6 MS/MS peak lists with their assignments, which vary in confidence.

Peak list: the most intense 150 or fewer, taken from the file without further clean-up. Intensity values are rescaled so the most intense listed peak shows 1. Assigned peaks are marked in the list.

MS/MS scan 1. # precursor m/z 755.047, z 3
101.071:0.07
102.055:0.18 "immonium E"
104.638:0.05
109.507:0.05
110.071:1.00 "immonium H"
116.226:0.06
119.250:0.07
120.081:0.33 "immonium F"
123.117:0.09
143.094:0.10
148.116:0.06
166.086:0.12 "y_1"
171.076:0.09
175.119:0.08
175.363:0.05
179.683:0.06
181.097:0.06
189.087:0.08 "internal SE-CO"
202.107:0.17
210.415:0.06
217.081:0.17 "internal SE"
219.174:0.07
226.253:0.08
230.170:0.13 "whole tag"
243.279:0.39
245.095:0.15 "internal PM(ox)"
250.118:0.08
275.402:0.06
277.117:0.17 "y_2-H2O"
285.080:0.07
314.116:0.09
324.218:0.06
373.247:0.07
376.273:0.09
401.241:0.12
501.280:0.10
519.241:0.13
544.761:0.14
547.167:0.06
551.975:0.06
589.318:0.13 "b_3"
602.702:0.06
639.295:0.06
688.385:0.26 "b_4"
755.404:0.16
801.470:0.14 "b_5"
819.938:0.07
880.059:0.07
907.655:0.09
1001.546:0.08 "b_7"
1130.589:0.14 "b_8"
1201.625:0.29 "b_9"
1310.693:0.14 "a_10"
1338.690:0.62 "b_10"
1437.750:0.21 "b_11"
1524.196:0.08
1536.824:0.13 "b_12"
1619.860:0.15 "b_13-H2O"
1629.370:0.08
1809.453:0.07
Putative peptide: (tmt)-MVEVLAEEAHVVTPM(ox)SEF [favoured] / (tmt)-MVEVLAEEAHVVTP(ox)MSEF [outside chance]
The peaks do not settle the modification site.
Protein match: Vitellogenin (NEMVEDRAFT_v1g205229, A7S177)

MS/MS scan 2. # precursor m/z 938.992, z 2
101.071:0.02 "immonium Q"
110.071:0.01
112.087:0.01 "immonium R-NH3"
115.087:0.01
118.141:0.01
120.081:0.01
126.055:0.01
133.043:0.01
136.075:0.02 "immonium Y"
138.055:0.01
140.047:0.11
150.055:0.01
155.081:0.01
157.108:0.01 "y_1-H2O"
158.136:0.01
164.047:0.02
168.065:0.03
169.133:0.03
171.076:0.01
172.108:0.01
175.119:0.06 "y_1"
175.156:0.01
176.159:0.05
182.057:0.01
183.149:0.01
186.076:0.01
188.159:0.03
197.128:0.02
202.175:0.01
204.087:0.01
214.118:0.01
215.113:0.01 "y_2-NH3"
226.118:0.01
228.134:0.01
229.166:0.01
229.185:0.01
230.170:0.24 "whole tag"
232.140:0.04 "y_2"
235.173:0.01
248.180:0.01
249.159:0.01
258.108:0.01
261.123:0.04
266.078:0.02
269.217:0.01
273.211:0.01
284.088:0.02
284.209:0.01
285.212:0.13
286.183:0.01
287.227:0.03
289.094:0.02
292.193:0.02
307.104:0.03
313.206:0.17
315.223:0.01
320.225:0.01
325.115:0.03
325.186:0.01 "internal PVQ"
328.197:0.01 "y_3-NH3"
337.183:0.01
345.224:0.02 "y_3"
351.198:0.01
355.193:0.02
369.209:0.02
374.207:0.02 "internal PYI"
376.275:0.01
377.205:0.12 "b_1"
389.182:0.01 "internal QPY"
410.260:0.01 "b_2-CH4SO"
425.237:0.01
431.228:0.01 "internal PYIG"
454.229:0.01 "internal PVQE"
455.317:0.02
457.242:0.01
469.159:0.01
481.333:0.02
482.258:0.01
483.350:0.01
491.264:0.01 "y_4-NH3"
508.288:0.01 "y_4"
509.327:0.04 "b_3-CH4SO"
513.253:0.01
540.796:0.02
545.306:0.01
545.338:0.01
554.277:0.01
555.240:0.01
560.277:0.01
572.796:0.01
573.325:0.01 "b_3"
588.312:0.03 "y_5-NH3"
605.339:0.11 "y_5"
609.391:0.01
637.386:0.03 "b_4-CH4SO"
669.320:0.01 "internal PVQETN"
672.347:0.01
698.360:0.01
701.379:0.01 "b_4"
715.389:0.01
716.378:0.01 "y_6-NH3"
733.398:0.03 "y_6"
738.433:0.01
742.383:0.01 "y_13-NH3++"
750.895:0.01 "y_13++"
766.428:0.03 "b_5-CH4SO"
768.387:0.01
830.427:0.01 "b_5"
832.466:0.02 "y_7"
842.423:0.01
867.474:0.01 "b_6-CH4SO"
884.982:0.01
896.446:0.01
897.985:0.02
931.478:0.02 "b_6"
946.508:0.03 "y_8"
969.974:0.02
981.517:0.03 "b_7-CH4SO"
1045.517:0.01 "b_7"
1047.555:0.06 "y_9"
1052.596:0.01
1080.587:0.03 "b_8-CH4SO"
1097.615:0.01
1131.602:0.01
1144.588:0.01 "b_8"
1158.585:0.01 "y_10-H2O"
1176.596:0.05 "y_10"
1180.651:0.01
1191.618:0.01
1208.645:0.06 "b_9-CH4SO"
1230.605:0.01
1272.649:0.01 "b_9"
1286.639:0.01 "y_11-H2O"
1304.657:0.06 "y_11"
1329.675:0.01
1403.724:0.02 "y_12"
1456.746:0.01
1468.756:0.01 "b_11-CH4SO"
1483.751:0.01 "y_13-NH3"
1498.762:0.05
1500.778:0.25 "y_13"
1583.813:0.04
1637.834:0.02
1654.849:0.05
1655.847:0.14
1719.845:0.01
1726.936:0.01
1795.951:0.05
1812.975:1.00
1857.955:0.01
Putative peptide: (tmt)-M(ox)PVQETNVQPYIGR [secure]
Monoisotopic mass: 1875.9716 Da
Order taken from the database: none

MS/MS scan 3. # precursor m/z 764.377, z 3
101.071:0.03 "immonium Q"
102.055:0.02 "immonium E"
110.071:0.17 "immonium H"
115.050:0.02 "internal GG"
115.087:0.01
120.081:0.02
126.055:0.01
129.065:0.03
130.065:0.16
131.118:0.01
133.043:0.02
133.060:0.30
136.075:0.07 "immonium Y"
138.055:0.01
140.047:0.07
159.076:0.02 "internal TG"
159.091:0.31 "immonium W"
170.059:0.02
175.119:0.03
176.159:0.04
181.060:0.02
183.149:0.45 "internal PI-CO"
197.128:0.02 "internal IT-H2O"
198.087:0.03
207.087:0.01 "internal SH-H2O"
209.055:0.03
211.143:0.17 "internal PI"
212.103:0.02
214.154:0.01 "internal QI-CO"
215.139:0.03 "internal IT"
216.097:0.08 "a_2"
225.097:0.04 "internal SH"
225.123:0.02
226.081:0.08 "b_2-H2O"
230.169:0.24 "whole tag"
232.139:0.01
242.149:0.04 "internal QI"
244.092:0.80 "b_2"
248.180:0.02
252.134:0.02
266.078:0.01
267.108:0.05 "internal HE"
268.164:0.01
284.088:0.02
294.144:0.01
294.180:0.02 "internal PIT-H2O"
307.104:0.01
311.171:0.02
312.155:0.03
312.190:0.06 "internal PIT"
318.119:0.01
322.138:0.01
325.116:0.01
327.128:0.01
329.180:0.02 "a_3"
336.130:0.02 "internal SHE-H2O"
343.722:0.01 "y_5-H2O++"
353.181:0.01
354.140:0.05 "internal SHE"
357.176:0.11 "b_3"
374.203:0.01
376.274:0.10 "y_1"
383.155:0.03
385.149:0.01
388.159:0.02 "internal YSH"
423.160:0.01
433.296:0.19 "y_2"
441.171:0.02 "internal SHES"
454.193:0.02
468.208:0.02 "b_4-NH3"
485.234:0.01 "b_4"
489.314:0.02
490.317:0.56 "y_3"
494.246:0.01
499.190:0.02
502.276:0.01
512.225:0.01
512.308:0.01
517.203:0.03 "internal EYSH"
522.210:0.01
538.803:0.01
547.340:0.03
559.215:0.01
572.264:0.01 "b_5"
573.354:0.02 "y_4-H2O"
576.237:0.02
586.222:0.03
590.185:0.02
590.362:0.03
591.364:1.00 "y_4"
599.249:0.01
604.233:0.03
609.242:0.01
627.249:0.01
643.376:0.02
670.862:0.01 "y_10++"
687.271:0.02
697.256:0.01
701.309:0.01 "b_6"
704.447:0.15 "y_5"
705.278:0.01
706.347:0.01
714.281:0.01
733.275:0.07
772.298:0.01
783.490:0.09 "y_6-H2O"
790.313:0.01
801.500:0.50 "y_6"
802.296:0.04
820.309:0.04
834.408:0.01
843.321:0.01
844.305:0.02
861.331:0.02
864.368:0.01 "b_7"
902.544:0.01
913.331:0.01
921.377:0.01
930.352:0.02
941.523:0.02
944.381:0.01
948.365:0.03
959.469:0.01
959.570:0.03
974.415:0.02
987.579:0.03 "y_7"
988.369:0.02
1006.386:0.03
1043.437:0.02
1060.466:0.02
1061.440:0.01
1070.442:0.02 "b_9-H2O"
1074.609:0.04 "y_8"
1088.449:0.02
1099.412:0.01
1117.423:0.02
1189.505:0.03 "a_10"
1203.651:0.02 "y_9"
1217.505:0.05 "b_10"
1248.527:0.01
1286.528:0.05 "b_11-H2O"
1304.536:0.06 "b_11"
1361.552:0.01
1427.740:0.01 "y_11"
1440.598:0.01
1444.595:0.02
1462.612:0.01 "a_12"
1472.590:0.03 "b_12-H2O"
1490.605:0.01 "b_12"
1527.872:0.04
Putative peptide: DQIQSEYSHESWPITGGK(tmt) [secure]
Monoisotopic mass: 2290.1069 Da
Protein match: Lethal giant larvae homologue 2 domain-containing protein (NEMVEDRAFT_v1g85009, A7RKR7)
Order taken from the database: D1-Q2

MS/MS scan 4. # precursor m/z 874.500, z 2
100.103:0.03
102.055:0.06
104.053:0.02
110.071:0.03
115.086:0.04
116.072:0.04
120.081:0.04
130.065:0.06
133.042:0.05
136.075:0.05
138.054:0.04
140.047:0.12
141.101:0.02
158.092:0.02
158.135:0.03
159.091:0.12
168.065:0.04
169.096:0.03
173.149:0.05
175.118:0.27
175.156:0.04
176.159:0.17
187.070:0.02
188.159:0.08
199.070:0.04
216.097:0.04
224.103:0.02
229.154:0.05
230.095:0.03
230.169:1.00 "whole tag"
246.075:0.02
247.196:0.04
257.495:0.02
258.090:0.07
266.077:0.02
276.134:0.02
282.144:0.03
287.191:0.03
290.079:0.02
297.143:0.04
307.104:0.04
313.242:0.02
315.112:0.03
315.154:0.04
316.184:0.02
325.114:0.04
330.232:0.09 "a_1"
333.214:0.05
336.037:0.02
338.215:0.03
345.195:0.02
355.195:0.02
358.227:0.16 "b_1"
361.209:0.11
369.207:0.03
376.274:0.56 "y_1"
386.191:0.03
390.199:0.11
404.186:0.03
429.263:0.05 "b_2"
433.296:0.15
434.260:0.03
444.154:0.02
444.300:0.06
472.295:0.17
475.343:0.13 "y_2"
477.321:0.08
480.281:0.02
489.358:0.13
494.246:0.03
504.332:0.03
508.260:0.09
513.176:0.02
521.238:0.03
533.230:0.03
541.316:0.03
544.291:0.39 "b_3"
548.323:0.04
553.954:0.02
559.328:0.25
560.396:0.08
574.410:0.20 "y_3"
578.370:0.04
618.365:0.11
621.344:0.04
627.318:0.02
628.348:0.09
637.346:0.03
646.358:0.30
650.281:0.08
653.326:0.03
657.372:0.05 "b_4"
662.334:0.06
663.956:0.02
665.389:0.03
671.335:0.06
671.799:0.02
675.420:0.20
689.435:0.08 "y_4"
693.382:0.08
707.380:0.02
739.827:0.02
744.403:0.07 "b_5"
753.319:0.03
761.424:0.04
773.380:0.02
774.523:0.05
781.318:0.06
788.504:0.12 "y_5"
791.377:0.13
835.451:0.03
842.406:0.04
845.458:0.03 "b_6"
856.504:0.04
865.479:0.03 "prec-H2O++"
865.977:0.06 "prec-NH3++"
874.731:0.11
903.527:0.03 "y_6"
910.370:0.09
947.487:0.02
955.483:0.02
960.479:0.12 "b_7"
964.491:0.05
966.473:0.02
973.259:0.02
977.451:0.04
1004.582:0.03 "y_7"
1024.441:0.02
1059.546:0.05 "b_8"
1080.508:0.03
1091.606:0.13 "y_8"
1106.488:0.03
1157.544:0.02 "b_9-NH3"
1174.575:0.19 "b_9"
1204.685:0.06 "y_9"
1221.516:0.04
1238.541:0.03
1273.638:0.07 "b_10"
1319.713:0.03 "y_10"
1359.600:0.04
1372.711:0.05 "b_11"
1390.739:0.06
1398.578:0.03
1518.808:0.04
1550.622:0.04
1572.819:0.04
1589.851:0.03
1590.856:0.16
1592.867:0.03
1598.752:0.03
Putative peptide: (tmt)-QADISTDVDVVK(tmt) [secure]
Monoisotopic mass: 1746.9769 Da
Protein match: Calponin-homology (CH) domain-containing protein (NEMVEDRAFT_v1g105300, A7S5D1)
Order taken from the database: none

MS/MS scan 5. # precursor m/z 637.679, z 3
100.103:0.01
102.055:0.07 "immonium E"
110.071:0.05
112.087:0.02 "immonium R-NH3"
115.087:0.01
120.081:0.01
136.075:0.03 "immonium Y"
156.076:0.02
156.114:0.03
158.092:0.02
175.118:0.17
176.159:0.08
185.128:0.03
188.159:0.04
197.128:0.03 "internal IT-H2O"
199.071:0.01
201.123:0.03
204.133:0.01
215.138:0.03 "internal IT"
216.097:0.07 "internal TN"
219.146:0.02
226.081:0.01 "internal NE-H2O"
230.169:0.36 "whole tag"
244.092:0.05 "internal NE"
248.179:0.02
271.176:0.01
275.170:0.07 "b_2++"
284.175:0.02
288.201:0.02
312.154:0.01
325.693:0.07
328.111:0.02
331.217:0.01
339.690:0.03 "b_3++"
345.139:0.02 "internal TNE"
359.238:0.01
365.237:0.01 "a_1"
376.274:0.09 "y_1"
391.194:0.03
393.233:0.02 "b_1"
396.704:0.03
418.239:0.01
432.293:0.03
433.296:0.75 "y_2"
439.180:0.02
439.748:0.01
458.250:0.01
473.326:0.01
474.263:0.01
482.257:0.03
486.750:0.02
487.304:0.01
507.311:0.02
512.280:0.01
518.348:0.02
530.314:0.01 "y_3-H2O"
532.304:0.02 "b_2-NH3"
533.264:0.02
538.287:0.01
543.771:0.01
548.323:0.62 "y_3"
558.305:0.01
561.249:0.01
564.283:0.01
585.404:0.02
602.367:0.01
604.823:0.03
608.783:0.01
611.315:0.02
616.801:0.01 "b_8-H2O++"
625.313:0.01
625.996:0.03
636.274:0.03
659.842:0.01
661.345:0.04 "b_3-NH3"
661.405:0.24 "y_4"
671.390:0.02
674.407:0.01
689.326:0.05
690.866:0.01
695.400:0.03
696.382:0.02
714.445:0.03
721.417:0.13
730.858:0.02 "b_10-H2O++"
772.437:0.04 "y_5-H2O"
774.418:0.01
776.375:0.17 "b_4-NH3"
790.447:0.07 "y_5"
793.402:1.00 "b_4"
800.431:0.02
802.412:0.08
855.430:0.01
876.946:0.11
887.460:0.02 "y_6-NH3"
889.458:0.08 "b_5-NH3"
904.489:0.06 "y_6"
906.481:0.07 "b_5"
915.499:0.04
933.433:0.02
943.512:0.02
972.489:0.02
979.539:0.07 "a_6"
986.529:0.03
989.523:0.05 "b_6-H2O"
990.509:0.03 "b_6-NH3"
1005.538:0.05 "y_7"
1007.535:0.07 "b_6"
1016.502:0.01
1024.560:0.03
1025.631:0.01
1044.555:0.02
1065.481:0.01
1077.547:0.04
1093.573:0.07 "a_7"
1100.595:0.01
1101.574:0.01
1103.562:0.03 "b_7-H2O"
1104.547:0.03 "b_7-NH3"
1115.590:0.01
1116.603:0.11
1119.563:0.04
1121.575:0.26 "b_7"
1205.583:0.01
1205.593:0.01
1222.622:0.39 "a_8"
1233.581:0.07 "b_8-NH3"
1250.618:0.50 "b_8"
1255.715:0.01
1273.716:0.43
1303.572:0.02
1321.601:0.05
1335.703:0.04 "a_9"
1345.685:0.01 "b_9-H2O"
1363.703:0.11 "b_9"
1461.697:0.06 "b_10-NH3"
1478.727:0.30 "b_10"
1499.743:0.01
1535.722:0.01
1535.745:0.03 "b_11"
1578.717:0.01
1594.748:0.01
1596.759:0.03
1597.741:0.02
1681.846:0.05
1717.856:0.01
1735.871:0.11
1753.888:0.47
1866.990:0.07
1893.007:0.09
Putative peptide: (tmt)-YREDITNELN(deam)GK(tmt) [secure]
Monoisotopic mass: 1910.0151 Da
Protein match: 14-3-3 domain-containing protein (NEMVEDRAFT_v1g165473, A7S252)
Order taken from the database: none

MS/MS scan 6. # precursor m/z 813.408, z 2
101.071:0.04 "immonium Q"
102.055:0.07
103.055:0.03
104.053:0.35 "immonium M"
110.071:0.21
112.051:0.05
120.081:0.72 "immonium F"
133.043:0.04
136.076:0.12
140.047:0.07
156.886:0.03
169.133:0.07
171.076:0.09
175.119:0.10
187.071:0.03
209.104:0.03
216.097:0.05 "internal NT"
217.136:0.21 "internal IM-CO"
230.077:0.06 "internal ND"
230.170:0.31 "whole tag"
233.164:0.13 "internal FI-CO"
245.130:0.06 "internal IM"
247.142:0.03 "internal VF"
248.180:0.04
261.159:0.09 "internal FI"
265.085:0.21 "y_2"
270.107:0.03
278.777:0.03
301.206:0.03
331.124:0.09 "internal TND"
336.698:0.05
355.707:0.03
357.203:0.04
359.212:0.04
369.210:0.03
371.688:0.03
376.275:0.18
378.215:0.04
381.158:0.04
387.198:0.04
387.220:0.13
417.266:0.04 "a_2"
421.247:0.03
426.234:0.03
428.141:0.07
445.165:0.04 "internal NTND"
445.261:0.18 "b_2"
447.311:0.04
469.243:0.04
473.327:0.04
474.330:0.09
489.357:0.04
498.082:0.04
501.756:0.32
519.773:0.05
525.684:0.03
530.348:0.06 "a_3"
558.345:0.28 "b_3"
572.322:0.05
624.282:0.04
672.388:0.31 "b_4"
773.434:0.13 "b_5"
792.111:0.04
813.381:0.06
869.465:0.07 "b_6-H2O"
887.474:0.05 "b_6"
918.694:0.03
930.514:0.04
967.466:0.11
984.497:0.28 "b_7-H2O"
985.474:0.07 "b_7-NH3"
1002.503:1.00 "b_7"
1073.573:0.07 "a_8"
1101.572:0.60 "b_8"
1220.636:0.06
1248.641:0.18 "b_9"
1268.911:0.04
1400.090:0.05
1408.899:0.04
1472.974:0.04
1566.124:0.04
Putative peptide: (tmt)-SQLNTNDVFIMD [secure]
Monoisotopic mass: 1624.7970 Da
Protein match: Gelsolin-like domain-containing protein (NEMVEDRAFT_v1g98719, A7RZ87)
Order taken from the database: S1-Q2, M11-D12

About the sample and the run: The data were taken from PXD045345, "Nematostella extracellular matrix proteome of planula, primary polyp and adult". The sample was obtained from Nematostella vectensis. Proteolysis: trypsin. Instrument: Q Exactive.